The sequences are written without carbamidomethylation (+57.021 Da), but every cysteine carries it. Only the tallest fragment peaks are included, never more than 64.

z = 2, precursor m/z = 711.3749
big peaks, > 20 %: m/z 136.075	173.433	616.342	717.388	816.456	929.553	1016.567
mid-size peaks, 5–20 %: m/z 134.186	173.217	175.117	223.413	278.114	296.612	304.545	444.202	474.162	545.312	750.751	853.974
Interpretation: YNQSLVTAELQR (0.99)
Elemental formula: C61H100N18O21
Share of listed intensity explained: 57%
Cleavages seen: 8 of 11
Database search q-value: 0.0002
Annotated peaks:
ion	m/z
imm(Y)	136.075
y1	175.117
b2	278.114
y4	545.312
y5	616.342
y6	717.388
y7	816.456
y8	929.553
y9	1016.567

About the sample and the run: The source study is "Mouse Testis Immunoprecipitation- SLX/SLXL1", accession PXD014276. The sample originates from Mus musculus. Conditions of this sample: material: testis lysate; treatment: SLX/SLXL1 antibody immunoprecipitation. Enzyme used for proteolysis: trypsin. Peptides were fragmented with HCD.